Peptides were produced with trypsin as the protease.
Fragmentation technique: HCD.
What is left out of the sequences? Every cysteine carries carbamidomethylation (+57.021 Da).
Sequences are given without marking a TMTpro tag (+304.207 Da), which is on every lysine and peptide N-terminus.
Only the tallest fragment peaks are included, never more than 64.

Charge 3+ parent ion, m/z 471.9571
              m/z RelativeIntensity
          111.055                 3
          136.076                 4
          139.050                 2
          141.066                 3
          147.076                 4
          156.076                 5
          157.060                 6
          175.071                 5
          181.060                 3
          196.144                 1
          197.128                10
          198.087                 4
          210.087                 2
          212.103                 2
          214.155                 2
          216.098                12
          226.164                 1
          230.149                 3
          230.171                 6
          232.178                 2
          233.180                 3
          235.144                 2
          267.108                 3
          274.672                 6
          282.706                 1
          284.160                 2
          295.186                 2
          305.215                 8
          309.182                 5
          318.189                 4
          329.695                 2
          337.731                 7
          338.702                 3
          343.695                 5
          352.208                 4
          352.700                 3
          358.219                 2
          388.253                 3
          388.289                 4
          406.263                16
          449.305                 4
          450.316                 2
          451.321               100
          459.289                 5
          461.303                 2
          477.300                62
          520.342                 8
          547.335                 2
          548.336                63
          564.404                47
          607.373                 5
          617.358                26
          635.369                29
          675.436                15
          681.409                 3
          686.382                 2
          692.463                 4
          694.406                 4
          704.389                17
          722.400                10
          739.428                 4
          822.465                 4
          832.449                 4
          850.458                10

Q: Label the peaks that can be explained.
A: 147.08: SS-CO internal; 157.06: SS-H2O internal; 175.07: SS internal; 198.09: SQ-H2O internal; 216.10: SQ internal; 226.16: y(1)²⁺; 282.71: y(2)²⁺; 305.22: intact tag; 406.26: b(1); 449.31: a(2); 451.32: y(1); 459.29: b(2)-H2O; 477.30: b(2); 520.34: a(3); 548.34: b(3); 564.40: y(2); 607.37: a(4); 617.36: b(4)-H2O; 635.37: b(4); 675.44: y(3)-NH3; 692.46: y(3); 694.41: a(5); 704.39: b(5)-H2O; 722.40: b(5); 822.47: a(6); 832.45: b(6)-H2O; 850.46: b(6)

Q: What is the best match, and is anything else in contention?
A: TAASSQLK
Certainty: confident